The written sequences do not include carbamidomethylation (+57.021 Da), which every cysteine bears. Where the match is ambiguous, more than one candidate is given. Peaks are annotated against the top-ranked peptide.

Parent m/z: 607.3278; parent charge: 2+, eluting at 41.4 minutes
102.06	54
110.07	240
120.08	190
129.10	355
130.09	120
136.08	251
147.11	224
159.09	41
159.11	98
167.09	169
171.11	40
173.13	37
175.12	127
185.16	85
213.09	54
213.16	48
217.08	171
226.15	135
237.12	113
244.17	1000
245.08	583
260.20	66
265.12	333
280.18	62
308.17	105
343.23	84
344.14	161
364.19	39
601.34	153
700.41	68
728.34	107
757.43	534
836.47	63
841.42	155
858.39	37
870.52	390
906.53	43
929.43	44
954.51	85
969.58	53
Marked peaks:
- y1 +R, 175.12
- y5, 601.34
- y6 +V, 700.41
- y7 +G, 757.43
- y8 +L, 870.52
- y9 +V, 969.58
- b2 +DE, 245.08
- b3 +V, 344.14
- a2, 217.08
- imm(E), 102.06
Proposed sequence: DEVLGVNIQAR
Match probability: 99%
Also possible: none
Elemental formula: C51H88N16O18
Monoisotopic mass: 1212.6463 Da
Matched intensity: 34%
Bonds covered: 6 of 10
Neutral mass: 1212.641 Da

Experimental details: Protein digestion was performed with trypsin. The instrument in this experiment was Q Exactive HF-X.